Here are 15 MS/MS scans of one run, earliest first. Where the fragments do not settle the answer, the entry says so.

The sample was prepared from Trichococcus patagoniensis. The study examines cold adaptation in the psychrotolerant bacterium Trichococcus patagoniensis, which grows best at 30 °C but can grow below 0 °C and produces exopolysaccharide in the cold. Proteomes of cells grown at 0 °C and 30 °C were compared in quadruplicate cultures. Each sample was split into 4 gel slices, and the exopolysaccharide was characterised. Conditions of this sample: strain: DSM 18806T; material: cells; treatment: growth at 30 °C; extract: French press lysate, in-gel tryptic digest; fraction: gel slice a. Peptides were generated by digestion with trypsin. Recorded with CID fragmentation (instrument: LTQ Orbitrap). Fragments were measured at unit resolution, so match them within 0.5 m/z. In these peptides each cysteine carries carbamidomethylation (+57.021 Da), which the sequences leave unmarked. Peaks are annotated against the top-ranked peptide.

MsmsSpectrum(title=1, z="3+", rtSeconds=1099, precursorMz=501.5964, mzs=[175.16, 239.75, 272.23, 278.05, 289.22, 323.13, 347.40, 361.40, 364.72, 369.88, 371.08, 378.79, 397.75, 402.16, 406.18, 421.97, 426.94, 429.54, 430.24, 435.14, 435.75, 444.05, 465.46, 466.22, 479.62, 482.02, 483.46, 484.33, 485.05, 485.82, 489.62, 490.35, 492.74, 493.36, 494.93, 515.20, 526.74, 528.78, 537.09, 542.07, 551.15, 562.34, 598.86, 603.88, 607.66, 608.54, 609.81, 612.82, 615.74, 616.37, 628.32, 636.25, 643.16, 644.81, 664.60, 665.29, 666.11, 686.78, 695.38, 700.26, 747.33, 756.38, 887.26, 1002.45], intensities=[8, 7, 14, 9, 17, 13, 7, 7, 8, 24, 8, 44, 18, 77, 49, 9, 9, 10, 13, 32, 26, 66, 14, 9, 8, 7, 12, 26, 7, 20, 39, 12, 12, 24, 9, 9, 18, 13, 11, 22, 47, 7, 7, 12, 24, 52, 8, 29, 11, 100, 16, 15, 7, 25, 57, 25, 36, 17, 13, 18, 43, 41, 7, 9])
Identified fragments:
m/z 175.16: y1 +R
m/z 289.22: y2 +N
m/z 402.16: y3 +I
m/z 616.37: y5 +DV
m/z 747.33: y6 +M
m/z 644.81: y10²⁺
m/z 695.38: y11²⁺ +T
m/z 628.32: b5
m/z 756.38: b6 +Q
m/z 378.79: b6²⁺
m/z 887.26: b7 +M
m/z 444.05: b7²⁺
m/z 1002.45: b8 +D
m/z 551.15: b9²⁺ +V
m/z 607.66: b10²⁺ +I
m/z 664.60: b11²⁺ +N
m/z 484.33: y4-NH3
m/z 369.88: b6-H2O²⁺
m/z 492.74: b8-H2O²⁺
m/z 598.86: b10-H2O²⁺
Shortlist: {"LTREQQMDVINR": "near certain"}
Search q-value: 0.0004 | Species: Trichococcus patagoniensis

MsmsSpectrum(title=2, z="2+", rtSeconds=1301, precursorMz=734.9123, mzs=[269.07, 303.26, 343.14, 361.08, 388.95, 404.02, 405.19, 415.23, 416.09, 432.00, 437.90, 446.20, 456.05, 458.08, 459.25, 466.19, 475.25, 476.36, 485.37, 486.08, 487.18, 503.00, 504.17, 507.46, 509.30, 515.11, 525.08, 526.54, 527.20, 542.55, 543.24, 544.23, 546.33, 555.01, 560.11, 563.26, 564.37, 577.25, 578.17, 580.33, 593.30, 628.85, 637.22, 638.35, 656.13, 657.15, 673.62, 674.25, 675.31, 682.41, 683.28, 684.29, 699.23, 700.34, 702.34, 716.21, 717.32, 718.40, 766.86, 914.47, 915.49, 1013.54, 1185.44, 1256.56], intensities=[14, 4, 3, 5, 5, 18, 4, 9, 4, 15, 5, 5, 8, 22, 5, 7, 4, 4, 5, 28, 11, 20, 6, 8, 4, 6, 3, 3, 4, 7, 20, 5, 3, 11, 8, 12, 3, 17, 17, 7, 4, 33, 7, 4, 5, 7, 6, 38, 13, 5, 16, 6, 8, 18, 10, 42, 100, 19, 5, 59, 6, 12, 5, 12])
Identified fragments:
m/z 303.26: y2 +KR
m/z 702.34: y6
m/z 914.47: y8 +PD
m/z 1013.54: y9 +V
m/z 507.46: y9²⁺
m/z 593.30: y11²⁺ +GD
m/z 1256.56: y12 +A
m/z 628.85: y12²⁺
m/z 456.05: b5
m/z 527.20: a6
m/z 915.49: y8 M+1
Shortlist: {"IVAGDVPDTLANKR": "near certain"}
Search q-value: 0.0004 | Species: Trichococcus patagoniensis

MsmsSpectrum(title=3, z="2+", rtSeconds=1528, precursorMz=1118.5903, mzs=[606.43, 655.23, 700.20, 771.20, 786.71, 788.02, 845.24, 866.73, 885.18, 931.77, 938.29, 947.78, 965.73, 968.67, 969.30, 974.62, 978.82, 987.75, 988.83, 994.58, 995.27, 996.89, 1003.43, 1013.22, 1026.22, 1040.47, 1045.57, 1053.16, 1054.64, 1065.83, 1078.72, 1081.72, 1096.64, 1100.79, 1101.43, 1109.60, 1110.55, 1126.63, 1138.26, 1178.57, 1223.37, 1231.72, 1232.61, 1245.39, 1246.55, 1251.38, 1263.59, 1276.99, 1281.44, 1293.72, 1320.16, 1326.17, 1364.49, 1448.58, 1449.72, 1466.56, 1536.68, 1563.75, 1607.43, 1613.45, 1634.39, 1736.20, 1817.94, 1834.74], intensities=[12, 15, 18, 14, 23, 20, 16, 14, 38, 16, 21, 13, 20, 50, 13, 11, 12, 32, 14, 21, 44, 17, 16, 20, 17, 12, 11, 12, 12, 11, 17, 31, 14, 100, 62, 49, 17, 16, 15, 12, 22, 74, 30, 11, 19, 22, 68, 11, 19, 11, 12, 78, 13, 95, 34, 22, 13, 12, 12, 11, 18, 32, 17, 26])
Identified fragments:
m/z 700.20: y7
m/z 1013.22: y10 +ELA
m/z 1126.63: y11 +I
m/z 1263.59: y12 +H
m/z 1448.58: y14 +GK
m/z 1563.75: y15 +D
m/z 968.67: y19²⁺
m/z 788.02: b8
m/z 845.24: b9 +G
m/z 1223.37: b12 +KHI
m/z 1536.68: b15 +ELA
m/z 1607.43: b16 +A
m/z 996.89: b20²⁺
m/z 1245.39: y12-H2O
m/z 1246.55: y12-NH3
m/z 655.23: b7-H2O
m/z 771.20: y8 or b8-NH3
m/z 1834.74: y18 or b18
m/z 1109.60: prec-H2O²⁺
m/z 1449.72: y14 M+1
Shortlist: {"NADTVTADGKHIELAANIGTPK": "near certain"}
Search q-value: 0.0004 | Species: Trichococcus patagoniensis

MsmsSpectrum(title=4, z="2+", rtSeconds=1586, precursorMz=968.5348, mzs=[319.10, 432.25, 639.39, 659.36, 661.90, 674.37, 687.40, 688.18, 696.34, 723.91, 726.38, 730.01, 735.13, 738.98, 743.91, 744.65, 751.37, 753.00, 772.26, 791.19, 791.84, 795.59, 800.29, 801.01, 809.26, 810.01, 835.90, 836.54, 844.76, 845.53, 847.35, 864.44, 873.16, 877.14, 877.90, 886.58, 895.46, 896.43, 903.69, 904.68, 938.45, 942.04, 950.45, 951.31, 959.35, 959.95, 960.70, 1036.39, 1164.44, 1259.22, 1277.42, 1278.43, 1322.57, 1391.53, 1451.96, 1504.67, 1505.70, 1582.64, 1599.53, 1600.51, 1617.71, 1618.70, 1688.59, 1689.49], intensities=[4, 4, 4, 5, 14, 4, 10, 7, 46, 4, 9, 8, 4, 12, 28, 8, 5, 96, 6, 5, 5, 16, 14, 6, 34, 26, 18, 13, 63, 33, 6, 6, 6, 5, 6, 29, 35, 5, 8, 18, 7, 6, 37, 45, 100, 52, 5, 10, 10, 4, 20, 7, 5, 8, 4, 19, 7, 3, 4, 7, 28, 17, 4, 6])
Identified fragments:
m/z 319.10: y3 +ATK
m/z 432.25: y4 +I
m/z 659.36: y6 +NL
m/z 772.26: y7 +L
m/z 1322.57: y11
m/z 661.90: y11²⁺
m/z 726.38: y12²⁺ +E
m/z 847.35: y14²⁺ +IE
m/z 751.37: b6
m/z 1036.39: b8 +RE
m/z 1164.44: b9 +Q
m/z 1277.42: b10 +L
m/z 1391.53: b11 +N
m/z 696.34: b11²⁺
m/z 1504.67: b12 +L
m/z 753.00: b12²⁺
m/z 1617.71: b13 +I
m/z 809.26: b13²⁺
m/z 1688.59: b14 +A
m/z 844.76: b14²⁺
m/z 895.46: b15²⁺ +T
m/z 687.40: b11-H2O²⁺
m/z 743.91: b12-H2O²⁺
m/z 835.90: b14-H2O²⁺
m/z 886.58: b15-H2O²⁺
m/z 959.35: prec-H2O²⁺
m/z 1278.43: b10 M+1
m/z 1505.70: b12 M+1
m/z 1618.70: b13 M+1
Shortlist: {"EIIEEHREQLNLIATK": "near certain"}
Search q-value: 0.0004 | Species: Trichococcus patagoniensis

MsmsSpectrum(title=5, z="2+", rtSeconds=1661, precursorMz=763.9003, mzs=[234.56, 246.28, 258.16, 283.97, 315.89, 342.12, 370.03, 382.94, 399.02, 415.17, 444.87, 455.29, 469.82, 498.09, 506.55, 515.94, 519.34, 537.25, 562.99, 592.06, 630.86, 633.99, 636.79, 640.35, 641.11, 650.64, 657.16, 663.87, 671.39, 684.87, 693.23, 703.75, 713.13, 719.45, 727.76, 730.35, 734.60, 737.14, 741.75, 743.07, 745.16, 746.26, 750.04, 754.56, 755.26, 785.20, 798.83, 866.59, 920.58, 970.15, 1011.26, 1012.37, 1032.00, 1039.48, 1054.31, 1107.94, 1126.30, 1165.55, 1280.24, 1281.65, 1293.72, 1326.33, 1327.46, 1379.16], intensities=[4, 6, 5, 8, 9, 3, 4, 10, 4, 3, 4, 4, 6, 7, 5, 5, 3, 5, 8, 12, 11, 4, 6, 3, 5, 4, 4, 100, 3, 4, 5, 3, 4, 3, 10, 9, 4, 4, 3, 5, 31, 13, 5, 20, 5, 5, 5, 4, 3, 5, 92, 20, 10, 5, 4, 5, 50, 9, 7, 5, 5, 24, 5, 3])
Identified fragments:
m/z 630.86: y5
m/z 730.35: y6 +V
m/z 1011.26: y9 +PAL
m/z 1126.30: y10 +D
m/z 1326.33: y12 +TV
m/z 663.87: y12²⁺
m/z 515.94: b5
m/z 283.97: b3-H2O
m/z 382.94: b4-H2O
m/z 498.09: b5-H2O
m/z 754.56: prec-H2O²⁺
m/z 1012.37: y9 M+1
m/z 1327.46: y12 M+1
Shortlist: {"TVTVDPALVHEMSK": "near certain"}
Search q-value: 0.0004 | Species: Trichococcus patagoniensis

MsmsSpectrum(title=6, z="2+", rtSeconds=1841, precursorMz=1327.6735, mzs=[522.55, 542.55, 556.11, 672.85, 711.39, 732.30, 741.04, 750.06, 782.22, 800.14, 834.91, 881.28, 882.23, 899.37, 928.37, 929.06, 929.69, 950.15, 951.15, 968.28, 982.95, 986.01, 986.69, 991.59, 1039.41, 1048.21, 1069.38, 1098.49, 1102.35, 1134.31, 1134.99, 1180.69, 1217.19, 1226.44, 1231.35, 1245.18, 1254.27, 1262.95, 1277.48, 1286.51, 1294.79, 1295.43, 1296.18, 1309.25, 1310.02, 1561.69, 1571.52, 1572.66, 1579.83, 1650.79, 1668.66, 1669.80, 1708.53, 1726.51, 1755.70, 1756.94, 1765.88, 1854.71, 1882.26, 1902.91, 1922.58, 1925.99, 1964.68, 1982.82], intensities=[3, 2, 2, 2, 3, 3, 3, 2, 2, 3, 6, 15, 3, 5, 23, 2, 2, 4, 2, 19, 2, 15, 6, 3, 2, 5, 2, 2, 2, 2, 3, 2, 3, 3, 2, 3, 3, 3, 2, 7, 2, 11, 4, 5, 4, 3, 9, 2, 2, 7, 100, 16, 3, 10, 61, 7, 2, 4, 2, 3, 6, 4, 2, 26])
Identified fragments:
m/z 732.30: y6
m/z 928.37: y8 +PV
m/z 1571.52: y15
m/z 1668.66: y16 +P
m/z 834.91: y16²⁺
m/z 1755.70: y17 +S
m/z 1854.71: y18 +V
m/z 1925.99: y19 +A
m/z 1982.82: y20 +G
m/z 800.14: b9
m/z 899.37: b10 +V
m/z 1726.51: b19
m/z 1650.79: y16-H2O
m/z 1964.68: y20-H2O
m/z 711.39: b8-H2O
m/z 782.22: b9-H2O
m/z 881.28: b10-H2O
m/z 968.28: b11-H2O
m/z 1708.53: b19-H2O
m/z 882.23: b10-H2O M+1
m/z 1572.66: y15 M+1
m/z 1669.80: y16 M+1
Shortlist: {"EGSITAIGAVSPPGGDTSEPVTQNTLR": "near certain"}
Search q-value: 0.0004 | Species: Trichococcus patagoniensis

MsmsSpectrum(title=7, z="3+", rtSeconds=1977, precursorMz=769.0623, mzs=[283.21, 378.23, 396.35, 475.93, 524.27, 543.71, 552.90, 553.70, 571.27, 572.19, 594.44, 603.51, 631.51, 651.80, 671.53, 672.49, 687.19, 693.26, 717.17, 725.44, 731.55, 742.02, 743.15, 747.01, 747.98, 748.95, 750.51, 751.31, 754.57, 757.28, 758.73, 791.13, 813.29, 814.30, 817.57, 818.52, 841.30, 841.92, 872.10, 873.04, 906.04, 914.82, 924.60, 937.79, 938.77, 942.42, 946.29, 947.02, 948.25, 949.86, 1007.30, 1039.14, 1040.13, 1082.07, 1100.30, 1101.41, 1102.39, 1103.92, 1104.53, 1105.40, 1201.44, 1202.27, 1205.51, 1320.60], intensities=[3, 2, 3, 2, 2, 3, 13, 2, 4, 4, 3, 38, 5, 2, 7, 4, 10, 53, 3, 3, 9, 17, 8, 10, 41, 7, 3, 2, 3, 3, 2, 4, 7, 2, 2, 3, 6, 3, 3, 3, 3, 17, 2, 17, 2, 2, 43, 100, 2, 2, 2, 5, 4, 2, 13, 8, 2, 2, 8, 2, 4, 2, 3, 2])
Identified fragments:
m/z 524.27: y4
m/z 742.02: y6 +AF
m/z 813.29: y7 +A
m/z 1007.30: y9 +GH
m/z 1104.53: y10 +P
m/z 552.90: y10²⁺
m/z 1205.51: y11 +T
m/z 603.51: y11²⁺
m/z 1320.60: y12 +D
m/z 717.17: y13²⁺ +L
m/z 841.30: y15²⁺ +TF
m/z 946.29: y17²⁺ +PI
m/z 1039.14: y19²⁺ +GK
m/z 693.26: y19³⁺
m/z 731.55: y20³⁺ +D
m/z 1100.30: b10
m/z 1201.44: b11 +T
m/z 747.01: b14²⁺ +PGH
m/z 937.79: y17-NH3²⁺ or y17-H2O²⁺
m/z 743.15: y6 M+1
m/z 814.30: y7 M+1
m/z 1101.41: b10 M+1
m/z 1105.40: y10 M+1
m/z 1202.27: b11 M+1
Shortlist: {"IDGKPITFLDTPGHAAFTTM(+15.99)R": "near certain"}
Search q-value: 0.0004 | Species: Trichococcus patagoniensis

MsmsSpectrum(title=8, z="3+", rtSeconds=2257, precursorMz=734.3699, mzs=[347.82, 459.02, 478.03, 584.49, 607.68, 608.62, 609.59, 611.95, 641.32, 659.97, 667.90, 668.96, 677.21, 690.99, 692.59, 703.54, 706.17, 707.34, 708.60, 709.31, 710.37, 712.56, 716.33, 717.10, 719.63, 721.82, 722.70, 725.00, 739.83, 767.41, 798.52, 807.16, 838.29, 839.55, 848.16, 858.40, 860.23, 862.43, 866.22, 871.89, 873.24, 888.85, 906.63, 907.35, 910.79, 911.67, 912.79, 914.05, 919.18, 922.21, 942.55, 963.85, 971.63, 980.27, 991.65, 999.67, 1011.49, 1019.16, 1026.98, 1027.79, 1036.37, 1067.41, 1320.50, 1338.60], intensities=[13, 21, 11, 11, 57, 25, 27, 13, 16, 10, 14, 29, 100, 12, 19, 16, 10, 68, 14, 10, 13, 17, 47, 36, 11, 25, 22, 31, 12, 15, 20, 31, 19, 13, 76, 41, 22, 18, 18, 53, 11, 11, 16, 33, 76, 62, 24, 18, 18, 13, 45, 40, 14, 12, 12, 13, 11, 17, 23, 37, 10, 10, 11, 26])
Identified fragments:
m/z 858.40: b7
m/z 677.21: b12²⁺
m/z 807.16: b14²⁺ +LF
m/z 871.89: b15²⁺ +E
m/z 907.35: b16²⁺ +A
m/z 963.85: b17²⁺ +L
m/z 1027.79: b18²⁺ +Q
m/z 725.00: b13-H2O²⁺
m/z 798.52: b14-H2O²⁺
m/z 1019.16: b18-H2O²⁺
Shortlist: {"KQNQDDEPVNNALFEALQK": "near certain"}
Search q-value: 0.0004 | Species: Trichococcus patagoniensis

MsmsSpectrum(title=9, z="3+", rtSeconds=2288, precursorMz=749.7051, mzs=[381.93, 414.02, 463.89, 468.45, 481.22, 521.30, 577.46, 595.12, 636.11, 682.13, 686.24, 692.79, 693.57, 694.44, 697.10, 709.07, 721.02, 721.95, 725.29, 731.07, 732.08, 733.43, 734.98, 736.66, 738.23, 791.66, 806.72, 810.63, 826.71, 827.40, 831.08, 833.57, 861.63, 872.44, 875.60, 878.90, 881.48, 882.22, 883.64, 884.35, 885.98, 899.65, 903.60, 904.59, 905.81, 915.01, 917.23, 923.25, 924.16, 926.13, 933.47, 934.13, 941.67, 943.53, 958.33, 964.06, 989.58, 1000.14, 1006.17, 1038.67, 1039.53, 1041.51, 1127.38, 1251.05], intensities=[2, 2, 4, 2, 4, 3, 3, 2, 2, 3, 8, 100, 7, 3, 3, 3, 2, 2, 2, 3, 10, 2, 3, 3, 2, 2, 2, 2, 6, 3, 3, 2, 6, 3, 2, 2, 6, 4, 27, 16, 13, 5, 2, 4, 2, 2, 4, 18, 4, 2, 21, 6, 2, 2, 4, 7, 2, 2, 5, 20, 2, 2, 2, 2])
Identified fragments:
m/z 521.30: y4
m/z 883.64: y15²⁺
m/z 933.47: y16²⁺ +V
m/z 1038.67: y18²⁺ +PL
m/z 692.79: y18³⁺
m/z 481.22: b5
Shortlist: {"GNPLVNAM(+15.99)CVGLIDQKDMQK": "likely", "GNPLVNAMCVGLIDQKDM(+15.99)QK": "long shot"}
Species: Trichococcus patagoniensis

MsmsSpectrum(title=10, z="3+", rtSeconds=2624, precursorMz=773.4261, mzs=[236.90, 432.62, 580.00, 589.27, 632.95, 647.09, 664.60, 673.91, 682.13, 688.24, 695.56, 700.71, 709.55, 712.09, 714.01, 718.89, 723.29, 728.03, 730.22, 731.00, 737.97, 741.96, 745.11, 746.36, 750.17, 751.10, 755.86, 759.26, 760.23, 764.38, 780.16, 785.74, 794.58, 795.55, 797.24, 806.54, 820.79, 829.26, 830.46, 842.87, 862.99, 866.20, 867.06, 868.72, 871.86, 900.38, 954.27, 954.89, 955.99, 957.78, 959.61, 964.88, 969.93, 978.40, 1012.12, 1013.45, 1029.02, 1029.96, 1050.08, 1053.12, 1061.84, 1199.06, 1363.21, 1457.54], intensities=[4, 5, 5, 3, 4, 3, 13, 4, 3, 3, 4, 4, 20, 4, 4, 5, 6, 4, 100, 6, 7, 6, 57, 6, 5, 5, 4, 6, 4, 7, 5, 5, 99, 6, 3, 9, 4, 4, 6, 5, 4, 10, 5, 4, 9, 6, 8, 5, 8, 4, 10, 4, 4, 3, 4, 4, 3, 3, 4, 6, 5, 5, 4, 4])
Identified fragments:
m/z 730.22: y8
m/z 829.26: y9 +V
m/z 900.38: y10 +A
m/z 664.60: y21³⁺
m/z 723.29: b6
m/z 709.55: b14²⁺
m/z 745.11: b15²⁺ +A
m/z 794.58: b16²⁺ +V
m/z 954.27: y11-NH3
m/z 871.86: y19²⁺ or b18²⁺
Shortlist: {"VIDTFFPITKGGAAAVPGPFGAGK": "very likely"}
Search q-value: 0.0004 | Species: Trichococcus patagoniensis

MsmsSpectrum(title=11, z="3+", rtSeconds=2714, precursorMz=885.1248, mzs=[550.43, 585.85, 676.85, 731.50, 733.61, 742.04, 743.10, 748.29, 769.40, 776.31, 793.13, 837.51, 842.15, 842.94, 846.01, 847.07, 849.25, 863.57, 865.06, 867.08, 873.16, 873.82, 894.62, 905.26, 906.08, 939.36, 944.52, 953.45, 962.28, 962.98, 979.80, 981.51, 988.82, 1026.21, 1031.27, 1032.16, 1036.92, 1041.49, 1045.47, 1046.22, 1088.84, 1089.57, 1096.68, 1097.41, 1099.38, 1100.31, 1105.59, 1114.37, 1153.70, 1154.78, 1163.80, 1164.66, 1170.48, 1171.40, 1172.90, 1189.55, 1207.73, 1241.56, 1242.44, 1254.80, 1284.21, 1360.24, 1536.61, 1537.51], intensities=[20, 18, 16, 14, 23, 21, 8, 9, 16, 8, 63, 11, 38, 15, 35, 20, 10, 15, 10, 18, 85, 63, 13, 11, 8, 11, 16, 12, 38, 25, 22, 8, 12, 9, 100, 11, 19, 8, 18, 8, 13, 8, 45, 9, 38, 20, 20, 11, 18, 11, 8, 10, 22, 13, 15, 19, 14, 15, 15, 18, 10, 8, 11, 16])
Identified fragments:
m/z 748.29: y8
m/z 962.28: y10 +DV
m/z 1099.38: y11 +H
m/z 550.43: y11²⁺
m/z 1170.48: y12 +A
m/z 585.85: y12²⁺
m/z 1241.56: y13 +A
m/z 849.25: y17²⁺
m/z 905.26: y18²⁺ +L
m/z 1031.27: y20²⁺ +HN
m/z 1096.68: y21²⁺ +M
m/z 731.50: y21³⁺
m/z 1153.70: y22²⁺ +N
m/z 793.13: y23³⁺ +A
m/z 842.15: y24³⁺ +F
m/z 846.01: b15²⁺
m/z 988.82: b18²⁺ +DVA
m/z 1045.47: b19²⁺ +L
m/z 1088.84: b20²⁺ +S
m/z 1536.61: b14-H2O
m/z 742.04: y15²⁺ or b13²⁺
m/z 953.45: b17²⁺ or y19-H2O²⁺
m/z 1100.31: y11 M+1
Shortlist: {"EFANMHNLTLLQAAHDVALSSVSGK": "near certain"}
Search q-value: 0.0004 | Species: Trichococcus patagoniensis

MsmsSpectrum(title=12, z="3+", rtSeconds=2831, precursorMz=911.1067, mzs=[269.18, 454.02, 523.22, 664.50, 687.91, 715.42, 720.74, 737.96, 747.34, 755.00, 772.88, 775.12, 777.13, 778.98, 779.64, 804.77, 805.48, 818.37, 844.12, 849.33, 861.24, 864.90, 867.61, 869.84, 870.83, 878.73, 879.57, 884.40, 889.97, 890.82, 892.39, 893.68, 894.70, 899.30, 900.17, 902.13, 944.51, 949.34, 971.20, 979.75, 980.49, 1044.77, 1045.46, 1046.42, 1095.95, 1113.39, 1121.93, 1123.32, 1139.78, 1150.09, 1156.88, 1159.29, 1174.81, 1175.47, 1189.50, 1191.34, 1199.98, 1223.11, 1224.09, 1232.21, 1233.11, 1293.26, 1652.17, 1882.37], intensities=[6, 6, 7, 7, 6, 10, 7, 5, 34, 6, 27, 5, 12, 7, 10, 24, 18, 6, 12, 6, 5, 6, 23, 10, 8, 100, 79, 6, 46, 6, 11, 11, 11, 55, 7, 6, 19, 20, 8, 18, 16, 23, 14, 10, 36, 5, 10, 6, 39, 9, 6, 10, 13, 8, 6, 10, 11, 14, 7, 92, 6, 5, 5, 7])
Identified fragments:
m/z 892.39: y8
m/z 949.34: y9 +G
m/z 944.51: y18²⁺
m/z 979.75: y19²⁺ +A
m/z 1095.95: y21²⁺ +TM
m/z 1139.78: y22²⁺ +S
m/z 1174.81: y23²⁺ +A
m/z 1232.21: y24²⁺ +N
m/z 867.61: y25³⁺ +H
m/z 454.02: b4
m/z 844.12: b8
m/z 1293.26: b25²⁺
m/z 1223.11: y24-H2O²⁺
m/z 755.00: b7-H2O
m/z 1123.32: b22-H2O²⁺
m/z 1045.46: y20²⁺ or y10-NH3
Shortlist: {"MHNASTMAGM(+15.99)AFANAFLGISHSIAHK": "near certain"}
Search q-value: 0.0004 | Species: Trichococcus patagoniensis

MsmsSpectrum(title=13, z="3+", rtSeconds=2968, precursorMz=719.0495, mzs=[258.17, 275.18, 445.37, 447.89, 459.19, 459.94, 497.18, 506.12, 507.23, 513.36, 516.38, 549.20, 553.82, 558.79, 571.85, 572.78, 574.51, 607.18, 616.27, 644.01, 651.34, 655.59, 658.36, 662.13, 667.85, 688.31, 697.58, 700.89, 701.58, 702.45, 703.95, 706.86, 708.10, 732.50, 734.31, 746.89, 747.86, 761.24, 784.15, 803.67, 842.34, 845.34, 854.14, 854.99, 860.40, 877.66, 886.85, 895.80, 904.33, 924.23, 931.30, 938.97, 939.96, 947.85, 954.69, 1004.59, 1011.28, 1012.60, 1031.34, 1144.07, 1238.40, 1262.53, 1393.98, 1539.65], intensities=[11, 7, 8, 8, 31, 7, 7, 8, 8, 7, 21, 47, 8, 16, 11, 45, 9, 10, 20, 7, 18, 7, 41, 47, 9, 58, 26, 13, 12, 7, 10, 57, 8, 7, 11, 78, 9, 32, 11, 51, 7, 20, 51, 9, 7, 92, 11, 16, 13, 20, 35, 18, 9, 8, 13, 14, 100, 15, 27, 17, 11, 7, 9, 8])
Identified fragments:
m/z 447.89: y4
m/z 549.20: y5 +T
m/z 275.18: y5²⁺
m/z 662.13: y6 +L
m/z 761.24: y7 +V
m/z 924.23: y8 +Y
m/z 1011.28: y9 +S
m/z 506.12: y9²⁺
m/z 1238.40: y11 +NI
m/z 734.31: y13²⁺ +TQ
m/z 947.85: y18²⁺
m/z 1004.59: y19²⁺ +L
m/z 688.31: b7
m/z 459.19: b9²⁺ +TQ
m/z 1031.34: b10 +N
m/z 516.38: b10²⁺
m/z 572.78: b11²⁺ +I
m/z 616.27: b12²⁺ +S
m/z 697.58: b13²⁺ +Y
m/z 746.89: b14²⁺ +V
m/z 803.67: b15²⁺ +L
m/z 854.14: b16²⁺ +T
m/z 644.01: y6-H2O
m/z 553.82: y10-H2O²⁺
m/z 938.97: y18-H2O²⁺
m/z 507.23: b10-H2O²⁺
m/z 607.18: b12-H2O²⁺
m/z 845.34: b16-H2O²⁺
m/z 895.80: b17-H2O²⁺
m/z 931.30: b18-H2O²⁺
Shortlist: {"FLEGAGLTQNISYVLTTAEK": "near certain"}
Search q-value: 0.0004 | Species: Trichococcus patagoniensis

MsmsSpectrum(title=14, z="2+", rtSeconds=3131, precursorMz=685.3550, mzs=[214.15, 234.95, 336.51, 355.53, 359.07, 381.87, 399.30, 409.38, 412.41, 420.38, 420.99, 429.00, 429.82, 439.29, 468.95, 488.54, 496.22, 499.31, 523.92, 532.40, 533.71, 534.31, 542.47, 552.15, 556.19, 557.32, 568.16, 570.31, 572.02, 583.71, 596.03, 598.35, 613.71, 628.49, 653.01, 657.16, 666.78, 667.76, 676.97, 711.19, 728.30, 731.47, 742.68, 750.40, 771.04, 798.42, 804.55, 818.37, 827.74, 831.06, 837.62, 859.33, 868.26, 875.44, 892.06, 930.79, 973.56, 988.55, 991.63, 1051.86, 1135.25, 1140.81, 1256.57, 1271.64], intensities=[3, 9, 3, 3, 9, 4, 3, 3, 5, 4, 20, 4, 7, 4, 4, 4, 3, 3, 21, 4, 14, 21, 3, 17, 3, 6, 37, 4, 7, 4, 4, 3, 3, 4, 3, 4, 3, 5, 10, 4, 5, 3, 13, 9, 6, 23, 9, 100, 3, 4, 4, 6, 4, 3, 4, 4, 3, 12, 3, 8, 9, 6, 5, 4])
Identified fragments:
m/z 818.37: y7
m/z 988.55: y9 +GL
m/z 1135.25: y10 +F
m/z 568.16: y10²⁺
m/z 234.95: b2 +SF
m/z 552.15: b5 +FGL
m/z 420.99: b4-H2O
m/z 534.31: b5-H2O
m/z 859.33: b8-NH3
Shortlist: {"SFFGLPNLDGFR": "very likely"}
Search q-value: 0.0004 | Species: Trichococcus patagoniensis

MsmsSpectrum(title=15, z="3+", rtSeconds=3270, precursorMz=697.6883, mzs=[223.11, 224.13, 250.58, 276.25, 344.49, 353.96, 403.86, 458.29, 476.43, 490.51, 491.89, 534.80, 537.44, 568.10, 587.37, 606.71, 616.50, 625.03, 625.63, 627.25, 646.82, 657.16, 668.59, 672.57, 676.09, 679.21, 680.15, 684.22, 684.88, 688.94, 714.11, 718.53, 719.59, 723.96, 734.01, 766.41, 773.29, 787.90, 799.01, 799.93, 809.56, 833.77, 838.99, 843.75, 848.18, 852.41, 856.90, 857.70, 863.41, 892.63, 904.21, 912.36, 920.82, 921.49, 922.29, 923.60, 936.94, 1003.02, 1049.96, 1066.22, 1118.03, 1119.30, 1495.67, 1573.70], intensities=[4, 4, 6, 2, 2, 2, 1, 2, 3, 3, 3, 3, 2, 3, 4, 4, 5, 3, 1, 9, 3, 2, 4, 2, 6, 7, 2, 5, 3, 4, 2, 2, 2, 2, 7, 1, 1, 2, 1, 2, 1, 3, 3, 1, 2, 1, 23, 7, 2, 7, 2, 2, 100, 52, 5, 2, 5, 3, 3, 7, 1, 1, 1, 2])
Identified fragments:
m/z 627.25: y11²⁺
m/z 856.90: y15²⁺
m/z 892.63: y16²⁺ +A
m/z 920.82: y17²⁺ +G
m/z 223.11: a2
Shortlist: {"SYGADMVDVLTGFKFIAEK": "very likely"}
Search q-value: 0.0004 | Species: Trichococcus patagoniensis